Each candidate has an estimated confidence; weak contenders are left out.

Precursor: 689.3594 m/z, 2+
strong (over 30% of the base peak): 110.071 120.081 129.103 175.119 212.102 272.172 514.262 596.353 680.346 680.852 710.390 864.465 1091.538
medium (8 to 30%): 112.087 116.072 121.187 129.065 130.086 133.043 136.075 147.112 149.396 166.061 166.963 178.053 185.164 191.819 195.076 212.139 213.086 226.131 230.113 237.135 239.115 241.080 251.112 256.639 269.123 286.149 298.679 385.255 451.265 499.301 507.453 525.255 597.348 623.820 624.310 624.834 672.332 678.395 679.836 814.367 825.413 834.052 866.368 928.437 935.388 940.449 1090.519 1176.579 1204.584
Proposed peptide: ERLDGENIYIR [99%]
Modifications: none; Formula: C59H96N18O20; Calculated monoisotopic mass: 1376.7048 Da; Precursor error: -0.4 ppm; Intensity explained: 28%; Protein match: Protein 4.1 (EPB41, P11171); Order taken from the database: L3-D4, G5-E6
Fragment annotation: [(112.087, "immonium R-17"), (136.075, "immonium Y"), (175.119, "y1"), (269.123, "b2-17"), (286.149, "b2"), (451.265, "y3"), (514.262, "b4"), (624.834, "y10^2+"), (678.395, "y5"), (680.346, "parent-18^2+"), (680.852, "parent-17^2+"), (814.367, "b7"), (864.465, "y7"), (1090.519, "b9")]

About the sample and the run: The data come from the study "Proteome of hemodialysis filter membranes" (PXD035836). Organism(s): Homo sapiens. Experimental condition: material: hemodialysis membrane eluate; clinical group: end stage renal disease; treatment: hemodialysis; extract: chaotropic buffer elution; time: day 5; method: Orbitrap Exploris 480 with FAIMS. Enzyme used for proteolysis: trypsin. These are HCD spectra.